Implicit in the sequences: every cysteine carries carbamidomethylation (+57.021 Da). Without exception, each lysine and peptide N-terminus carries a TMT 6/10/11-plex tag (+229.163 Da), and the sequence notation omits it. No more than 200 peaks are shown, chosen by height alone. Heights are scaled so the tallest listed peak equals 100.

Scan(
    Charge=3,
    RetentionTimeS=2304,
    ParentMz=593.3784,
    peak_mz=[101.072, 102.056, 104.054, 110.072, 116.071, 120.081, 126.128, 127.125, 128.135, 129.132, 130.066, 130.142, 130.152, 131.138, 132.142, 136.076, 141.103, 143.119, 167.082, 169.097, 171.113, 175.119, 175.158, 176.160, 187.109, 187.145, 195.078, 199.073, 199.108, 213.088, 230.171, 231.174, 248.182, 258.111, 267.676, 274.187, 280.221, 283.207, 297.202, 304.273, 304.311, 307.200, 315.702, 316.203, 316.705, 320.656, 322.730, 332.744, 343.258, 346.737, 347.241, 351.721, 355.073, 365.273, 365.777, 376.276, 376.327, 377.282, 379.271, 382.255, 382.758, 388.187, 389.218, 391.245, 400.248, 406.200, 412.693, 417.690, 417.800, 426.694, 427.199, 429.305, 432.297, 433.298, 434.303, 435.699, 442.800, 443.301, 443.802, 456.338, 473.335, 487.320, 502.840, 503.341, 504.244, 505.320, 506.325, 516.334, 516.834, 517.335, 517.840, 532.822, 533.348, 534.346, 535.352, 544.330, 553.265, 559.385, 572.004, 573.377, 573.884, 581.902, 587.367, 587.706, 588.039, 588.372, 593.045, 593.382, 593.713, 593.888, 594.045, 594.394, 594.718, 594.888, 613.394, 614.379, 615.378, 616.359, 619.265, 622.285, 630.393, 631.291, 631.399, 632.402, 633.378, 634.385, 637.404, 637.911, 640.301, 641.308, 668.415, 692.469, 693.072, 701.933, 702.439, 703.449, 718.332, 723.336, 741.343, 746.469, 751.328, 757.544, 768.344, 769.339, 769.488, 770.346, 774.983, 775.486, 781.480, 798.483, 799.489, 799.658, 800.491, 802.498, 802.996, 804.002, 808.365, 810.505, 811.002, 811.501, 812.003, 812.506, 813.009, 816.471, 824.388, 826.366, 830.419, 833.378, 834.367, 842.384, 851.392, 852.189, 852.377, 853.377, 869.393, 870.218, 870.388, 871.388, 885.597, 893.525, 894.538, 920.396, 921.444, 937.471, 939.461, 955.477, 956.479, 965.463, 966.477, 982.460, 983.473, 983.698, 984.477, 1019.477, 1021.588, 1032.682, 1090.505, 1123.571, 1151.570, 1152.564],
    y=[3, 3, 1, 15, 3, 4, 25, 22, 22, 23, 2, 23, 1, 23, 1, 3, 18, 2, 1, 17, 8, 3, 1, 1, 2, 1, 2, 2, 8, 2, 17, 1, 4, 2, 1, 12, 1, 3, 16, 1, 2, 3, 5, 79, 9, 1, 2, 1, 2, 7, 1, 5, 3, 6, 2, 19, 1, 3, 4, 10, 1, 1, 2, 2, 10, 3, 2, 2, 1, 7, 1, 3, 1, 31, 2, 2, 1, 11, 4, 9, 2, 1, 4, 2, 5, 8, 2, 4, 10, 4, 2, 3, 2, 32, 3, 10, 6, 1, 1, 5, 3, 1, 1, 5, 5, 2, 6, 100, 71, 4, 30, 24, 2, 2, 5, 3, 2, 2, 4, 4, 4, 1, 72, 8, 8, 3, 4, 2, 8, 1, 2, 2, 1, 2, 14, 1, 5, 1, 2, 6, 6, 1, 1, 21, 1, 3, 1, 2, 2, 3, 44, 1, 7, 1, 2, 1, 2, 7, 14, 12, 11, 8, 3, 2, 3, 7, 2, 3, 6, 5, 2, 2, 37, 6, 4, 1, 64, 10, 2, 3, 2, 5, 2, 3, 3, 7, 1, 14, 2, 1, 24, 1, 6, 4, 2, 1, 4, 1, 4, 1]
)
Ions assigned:
- 376.276: y1
- 505.320: y2
- 633.378: y3
- 746.469: y4
- 893.525: y5
- 1021.588: y6
- 322.730: b2 2+
- 379.271: b3 2+
- 885.597: b4
- 443.301: b4 2+
- 516.834: b5 2+
- 573.377: b6 2+
- 637.404: b7 2+
- 701.933: b8 2+
- 587.367: parent-H2O 3+
- 587.706: parent-NH3 3+
- 593.382: parent 3+
- 101.072: immonium Q
- 102.056: immonium E
- 120.081: immonium F
- 230.171: tag ion
- 126.128: tag reporter
- 127.125: tag reporter
- 128.135: tag reporter
- 129.132: tag reporter
- 130.142: tag reporter
- 131.138: tag reporter
- 132.142: tag reporter iso1
- 231.174: tag ion iso1
- 377.282: y1 iso1
- 443.802: b4 2+ iso1
- 506.325: y2 iso1
- 517.335: b5 2+ iso1
- 517.840: b5 2+ iso2
- 573.884: b6 2+ iso1
- 588.039: parent-NH3 3+ iso1
- 588.372: parent-NH3 3+ iso2
- 593.713: parent 3+ iso1
- 594.045: parent 3+ iso2
- 634.385: y3 iso1
- 637.911: b7 2+ iso1
Proposed peptide: KGIQFLQEK
Est. probability: 0.90
Modifications: only the fixed ones | Monoisotopic mass: 1777.1070 Da | Explained intensity: 33% | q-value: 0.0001 | Species: Rattus norvegicus

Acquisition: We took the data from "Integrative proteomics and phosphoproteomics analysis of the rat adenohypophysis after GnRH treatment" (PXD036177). The sample comes from Rattus norvegicus. Conditions of this sample: material: adenohypophysis; multiplexed conditions: negative control and GnRH (gonadorelin) treated. Enzyme: trypsin. Data were collected with HCD fragmentation on Q Exactive HF.